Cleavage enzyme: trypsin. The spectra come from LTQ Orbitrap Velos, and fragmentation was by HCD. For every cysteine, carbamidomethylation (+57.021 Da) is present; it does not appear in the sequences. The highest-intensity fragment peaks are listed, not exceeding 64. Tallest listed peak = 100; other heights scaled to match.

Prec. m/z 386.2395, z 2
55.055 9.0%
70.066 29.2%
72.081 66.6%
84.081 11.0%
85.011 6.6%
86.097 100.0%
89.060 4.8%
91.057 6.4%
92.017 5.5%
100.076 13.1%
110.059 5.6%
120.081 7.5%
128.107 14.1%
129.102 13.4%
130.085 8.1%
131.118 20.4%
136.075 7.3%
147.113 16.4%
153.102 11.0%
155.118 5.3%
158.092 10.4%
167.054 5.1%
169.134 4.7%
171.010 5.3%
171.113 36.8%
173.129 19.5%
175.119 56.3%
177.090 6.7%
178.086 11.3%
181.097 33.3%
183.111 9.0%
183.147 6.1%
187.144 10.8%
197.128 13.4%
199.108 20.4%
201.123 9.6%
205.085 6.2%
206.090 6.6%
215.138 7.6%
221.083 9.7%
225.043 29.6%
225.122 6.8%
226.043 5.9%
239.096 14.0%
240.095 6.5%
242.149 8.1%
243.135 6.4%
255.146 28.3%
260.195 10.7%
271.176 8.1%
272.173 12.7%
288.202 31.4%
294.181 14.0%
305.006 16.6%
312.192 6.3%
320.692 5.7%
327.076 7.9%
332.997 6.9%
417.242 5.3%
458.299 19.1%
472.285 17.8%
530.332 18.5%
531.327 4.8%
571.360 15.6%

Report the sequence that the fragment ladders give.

Precursor neutral mass is 770.464 Da (m/z 386.2395, charge state 2+).

y-ion series, C-terminus onward, starting at 19.018 (water plus a proton):
y1 175.119: +156.101 = R
y2 288.202: +113.083 = L/I
y3 417.242: +129.040 = E
y4 530.332: +113.090 = L/I
MH+ exceeds the last y ion by 241.14, corresponding to a gap consistent with L/I + Q

b series from the N-terminal end, starting value H+ (1.007):
b2 171.113: +170.106 = a gap consistent with A + V, or G + L/I
b3 242.149: +71.036 = A

These steps get as far as [170.106]ALELR, leaving the gaps open. I and L are not distinguished.

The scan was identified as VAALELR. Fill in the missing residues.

Gap 170.106 -> VA (170.106)
Total: 770.465 Da calculated, 770.464 Da from the precursor.

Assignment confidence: probable
Competing matches: ALGLELR: unlikely
Fragment ions (top candidate):
* 72.081 = immonium V
* 86.097 = immonium L/I
* 153.102 = b2-18
* 158.092 = y1-17
* 171.113 = b2
* 175.119 = y1
* 242.149 = b3
* 271.176 = y2-17
* 288.202 = y2
* 417.242 = y3
* 530.332 = y4